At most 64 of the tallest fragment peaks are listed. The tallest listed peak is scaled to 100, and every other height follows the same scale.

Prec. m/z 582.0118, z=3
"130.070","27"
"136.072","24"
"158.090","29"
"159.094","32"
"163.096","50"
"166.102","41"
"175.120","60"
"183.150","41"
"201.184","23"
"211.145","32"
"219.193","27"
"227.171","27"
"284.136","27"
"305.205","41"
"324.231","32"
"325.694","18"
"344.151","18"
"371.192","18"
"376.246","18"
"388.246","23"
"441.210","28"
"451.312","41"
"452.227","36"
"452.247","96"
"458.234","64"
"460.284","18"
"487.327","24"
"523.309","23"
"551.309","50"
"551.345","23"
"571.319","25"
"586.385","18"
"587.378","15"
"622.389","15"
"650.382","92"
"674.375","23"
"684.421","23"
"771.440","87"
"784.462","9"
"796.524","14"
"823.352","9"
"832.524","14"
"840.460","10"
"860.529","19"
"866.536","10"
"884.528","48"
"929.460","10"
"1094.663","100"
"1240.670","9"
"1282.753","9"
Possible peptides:
- (itraq8)-M(ox)VVPLLSLLPGER 99%
Mods: an iTRAQ 8-plex tag on the N-terminus and oxidation on M1
Precursor mass error: -7.8 ppm
Share of listed intensity explained: 56%
Bonds covered: 8 of 12
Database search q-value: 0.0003
Precursor neutral mass: 1743.014 Da
Order not fixed by the main ion series: P4-L5, S7-L8, P10-E12
Ions assigned:
* 1094.66 = y10
* 452.25 = b1
* 650.38 = b3
* 771.44 = y7
* 458.23 = y4
* 175.12 = y1
* 551.31 = b2
* 884.53 = y8
* 183.15 = internal PL-CO
* 211.15 = internal PL
* 324.23 = internal PLL
* 158.09 = y1-NH3
* 441.21 = y4-NH3
* 571.32 = y5
* 860.53 = b5
* 344.15 = y3-NH3
* 586.39 = b3-CH4SO
* 622.39 = a3
* 796.52 = b5-CH4SO
* 832.52 = a5

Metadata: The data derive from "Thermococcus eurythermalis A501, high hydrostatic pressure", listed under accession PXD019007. The specimen is from Thermococcus eurythermalis. Sample details: strain: A501; material: cells; medium: Thermococcales rich medium; genome: CP008887-CP008888. The protein sample was treated with trypsin for digestion. MS used: TripleTOF 5600.